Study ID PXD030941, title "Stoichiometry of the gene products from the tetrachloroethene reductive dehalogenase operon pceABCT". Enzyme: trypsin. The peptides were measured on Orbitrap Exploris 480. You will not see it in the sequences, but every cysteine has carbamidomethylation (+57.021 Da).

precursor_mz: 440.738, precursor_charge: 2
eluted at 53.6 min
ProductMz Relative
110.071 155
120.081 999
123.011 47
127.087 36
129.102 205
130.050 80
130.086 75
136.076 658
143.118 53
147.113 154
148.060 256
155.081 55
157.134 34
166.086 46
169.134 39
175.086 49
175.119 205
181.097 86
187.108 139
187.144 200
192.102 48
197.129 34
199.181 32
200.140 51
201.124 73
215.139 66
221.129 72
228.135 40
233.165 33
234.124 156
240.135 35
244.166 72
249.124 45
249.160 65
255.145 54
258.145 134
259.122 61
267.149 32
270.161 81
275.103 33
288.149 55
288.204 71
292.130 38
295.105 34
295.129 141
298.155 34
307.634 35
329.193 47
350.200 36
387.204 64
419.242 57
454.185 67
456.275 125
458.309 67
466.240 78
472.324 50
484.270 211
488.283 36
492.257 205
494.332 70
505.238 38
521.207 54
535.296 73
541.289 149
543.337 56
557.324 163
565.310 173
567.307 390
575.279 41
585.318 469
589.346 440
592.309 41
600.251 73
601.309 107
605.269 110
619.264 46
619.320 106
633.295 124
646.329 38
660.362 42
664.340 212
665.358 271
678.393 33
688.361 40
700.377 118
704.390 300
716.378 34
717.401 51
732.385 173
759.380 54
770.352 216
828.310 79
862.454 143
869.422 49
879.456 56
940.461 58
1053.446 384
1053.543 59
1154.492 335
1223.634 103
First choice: YQGIFPR
Confidence in the match: 85%
Other contenders: none
Molecular formula: C42H61N11O10
Order taken from the database: G3-I4, F5-P6
Peak identities: immonium F = 120.081; immonium Y = 136.076; y1 = 175.119; y2-NH3 = 255.145; b2-NH3 = 275.103; b2 = 292.130; y3 = 419.242; y5 = 589.346; y6-NH3 = 700.377; y6 = 717.401